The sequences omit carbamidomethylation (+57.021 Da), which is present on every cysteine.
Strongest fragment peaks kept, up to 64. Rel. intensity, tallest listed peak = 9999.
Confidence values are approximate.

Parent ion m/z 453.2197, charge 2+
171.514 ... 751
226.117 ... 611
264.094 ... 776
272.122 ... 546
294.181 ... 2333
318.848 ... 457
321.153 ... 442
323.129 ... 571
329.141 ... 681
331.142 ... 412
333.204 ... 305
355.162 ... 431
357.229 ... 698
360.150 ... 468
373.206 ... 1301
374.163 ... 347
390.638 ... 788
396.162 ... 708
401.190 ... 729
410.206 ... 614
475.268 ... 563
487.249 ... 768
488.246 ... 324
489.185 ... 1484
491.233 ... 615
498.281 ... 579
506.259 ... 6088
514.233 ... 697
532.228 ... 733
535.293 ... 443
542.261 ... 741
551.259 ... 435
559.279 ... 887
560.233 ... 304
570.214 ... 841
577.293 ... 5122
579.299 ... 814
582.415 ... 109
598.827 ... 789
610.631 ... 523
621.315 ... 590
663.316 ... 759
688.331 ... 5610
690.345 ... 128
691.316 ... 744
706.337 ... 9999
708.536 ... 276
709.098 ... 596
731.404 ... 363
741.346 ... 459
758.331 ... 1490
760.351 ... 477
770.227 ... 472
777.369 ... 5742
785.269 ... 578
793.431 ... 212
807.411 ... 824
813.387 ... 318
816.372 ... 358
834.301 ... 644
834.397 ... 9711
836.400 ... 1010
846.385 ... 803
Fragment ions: {"y(2) +FK": 294.18, "y(4) +PD": 506.26, "y(5) +A": 577.29, "y(6) +E": 706.34, "y(7) +A": 777.37, "y(8) +G": 834.40, "b(4)": 329.14, "y(4)-18": 488.25, "y(5)-18": 559.28, "y(6)-18": 688.33, "y(7)-17": 760.35, "y(8)-18": 816.37, "internal AEA": 272.12}
Proposed peptide: AGAEAPDFK
Confidence: 99%
Next best: none
Formula: C40H60N10O14
Calculated mass: 904.4290 Da
Matched intensity: 61%
Cleavages seen: 6 of 8
Measured neutral mass: 904.425 Da

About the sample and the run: Cleaved with trypsin. Measured on timsTOF Pro.